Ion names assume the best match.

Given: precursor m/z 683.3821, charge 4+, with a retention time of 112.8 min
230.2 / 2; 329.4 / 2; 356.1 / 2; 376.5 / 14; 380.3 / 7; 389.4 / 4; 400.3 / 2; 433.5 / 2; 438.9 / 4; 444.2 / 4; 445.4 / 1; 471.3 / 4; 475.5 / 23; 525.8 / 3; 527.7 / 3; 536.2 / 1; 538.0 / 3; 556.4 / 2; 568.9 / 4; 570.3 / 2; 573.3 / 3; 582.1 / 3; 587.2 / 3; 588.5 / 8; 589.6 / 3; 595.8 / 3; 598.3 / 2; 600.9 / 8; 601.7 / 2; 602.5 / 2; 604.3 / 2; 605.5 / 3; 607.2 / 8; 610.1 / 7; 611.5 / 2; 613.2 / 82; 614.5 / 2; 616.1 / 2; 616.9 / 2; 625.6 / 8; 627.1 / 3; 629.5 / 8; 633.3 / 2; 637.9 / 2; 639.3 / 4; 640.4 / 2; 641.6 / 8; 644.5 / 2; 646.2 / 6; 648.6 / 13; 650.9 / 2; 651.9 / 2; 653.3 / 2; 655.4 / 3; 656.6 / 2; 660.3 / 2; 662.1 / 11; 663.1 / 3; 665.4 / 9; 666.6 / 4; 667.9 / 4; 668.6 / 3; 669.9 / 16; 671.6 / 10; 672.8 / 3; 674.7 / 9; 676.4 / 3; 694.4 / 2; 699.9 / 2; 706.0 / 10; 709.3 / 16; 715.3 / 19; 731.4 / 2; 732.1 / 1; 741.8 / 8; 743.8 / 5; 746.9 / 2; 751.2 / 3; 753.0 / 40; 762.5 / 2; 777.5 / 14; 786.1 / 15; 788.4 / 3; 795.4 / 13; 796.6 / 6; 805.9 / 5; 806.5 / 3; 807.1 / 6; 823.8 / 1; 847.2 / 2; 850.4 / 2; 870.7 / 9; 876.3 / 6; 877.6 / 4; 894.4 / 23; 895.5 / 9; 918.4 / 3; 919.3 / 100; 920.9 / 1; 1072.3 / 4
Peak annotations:
y1: 376.5
y2: 475.5
y3: 588.5
y9^2+: 641.6
y10^2+: 706.0
y13^2+: 870.7
y14^2+: 919.3
y14^3+: 613.2
b2: 444.2
b4: 694.4
b5: 795.4
b6: 894.4
b15^3+: 648.6
b17^3+: 715.3
b18^3+: 753.0
b19^3+: 786.1
b4-H2O: 676.4
b5-H2O: 777.5
b2 13C: 445.4
y3 13C: 589.6
b6 13C: 895.5
Candidate: [TMT6plex]-TLYSTVPEEAEHRAESLLVK[TMT6plex] - 0.99
Molecular formula: C116[13C]8H202N28[15N]2O38
Monoisotopic mass: 2729.5005 Da
Error: -0.5 ppm
Share of listed intensity explained: 57%
Bonds covered: 11 of 19
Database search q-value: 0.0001
From protein: Dedicator of cytokinesis protein 10 (Dock10, Q8BZN6)
Protein positions: 91-110
Taxon: Mus musculus
Precursor neutral mass: 2729.499 Da
Residues whose order the peaks leave open: T1-L2, Y3-S4, E8-A10, H12-E15, S16-L17

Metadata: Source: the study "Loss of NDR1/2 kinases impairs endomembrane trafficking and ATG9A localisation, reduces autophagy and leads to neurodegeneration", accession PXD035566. The sample was taken from Mus musculus. Conditions of this sample: strain: C57BL/6J background; material: hippocampus; time: postnatal day 20; extract: total proteome (phospho-enrichment flow-through), high-pH reversed-phase fraction; tmt mix: 5 control and 5 Ndr1/2 double knockout hippocampi; fraction: high-pH fraction 4. Protein cleavage by trypsin. Fragmentation was carried out by CID, with Orbitrap Eclipse as the instrument. Low-resolution MS/MS; allow 0.5 m/z on fragment masses.